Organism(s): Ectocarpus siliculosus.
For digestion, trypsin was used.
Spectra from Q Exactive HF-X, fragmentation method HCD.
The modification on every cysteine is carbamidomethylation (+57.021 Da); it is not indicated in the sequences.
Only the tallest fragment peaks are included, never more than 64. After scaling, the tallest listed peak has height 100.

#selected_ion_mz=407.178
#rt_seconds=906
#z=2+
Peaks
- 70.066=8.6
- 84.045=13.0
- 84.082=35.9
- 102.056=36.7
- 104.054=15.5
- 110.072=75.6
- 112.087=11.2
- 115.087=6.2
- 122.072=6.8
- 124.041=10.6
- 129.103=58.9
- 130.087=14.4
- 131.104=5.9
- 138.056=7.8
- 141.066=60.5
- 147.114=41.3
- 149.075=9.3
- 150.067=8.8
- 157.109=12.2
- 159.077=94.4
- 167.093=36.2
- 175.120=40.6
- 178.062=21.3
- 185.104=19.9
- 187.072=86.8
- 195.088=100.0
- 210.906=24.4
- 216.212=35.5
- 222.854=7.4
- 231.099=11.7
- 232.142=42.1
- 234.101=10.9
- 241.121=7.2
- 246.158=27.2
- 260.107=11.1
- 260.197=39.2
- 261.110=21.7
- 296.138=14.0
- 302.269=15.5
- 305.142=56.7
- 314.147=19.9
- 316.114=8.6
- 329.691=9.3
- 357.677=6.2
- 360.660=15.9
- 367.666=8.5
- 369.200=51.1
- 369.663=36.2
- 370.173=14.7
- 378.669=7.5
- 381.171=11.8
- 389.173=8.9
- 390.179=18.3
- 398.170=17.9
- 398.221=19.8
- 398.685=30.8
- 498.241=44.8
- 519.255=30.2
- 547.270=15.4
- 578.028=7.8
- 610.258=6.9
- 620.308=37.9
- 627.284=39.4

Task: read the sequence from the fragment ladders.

For the precursor at m/z 407.178 in charge state 2+, the neutral mass is 812.341 Da.

Stepping through the y ions from the C-terminus, beginning from water plus a proton (19.018):
y1 175.120: +156.102 = R
y2 232.142: +57.022 = G
y3 369.200: +137.058 = H
y4 498.241: +129.041 = E
y5 627.284: +129.043 = E
What is left from the last y ion to MH+: 186.06 = a gap, perhaps W, or A + D, or E + G

b-ion series, N-terminus onward, starting at 1.007 (a proton):
b 187.072: +186.065 = a gap, perhaps W, or A + D, or E + G
b 316.114: +129.042 = E

Combined: <186.065>EEHGR. These steps give only the mass of each gap.

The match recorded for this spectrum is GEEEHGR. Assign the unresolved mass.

186.065 Da is GE, whose residues add up to 186.064.
Peptide mass: 812.341 Da (calculated).

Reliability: 0.99
Ion assignments: 175.12: y1 | 232.14: y2 | 369.20: y3 | 498.24: y4 | 627.28: y5 | 314.15: y5++ | 378.67: y6++ | 187.07: b2 | 316.11: b3 | 157.11: y1-H2O | 610.26: y5-NH3 | 305.14: y5-H2O++ | 369.66: y6-H2O++ | 159.08: a2 | 398.17: precursor-H2O++ | 84.05: Imm-E-H2O | 102.06: Imm-E | 110.07: Imm-H | 112.09: Imm-R-NH3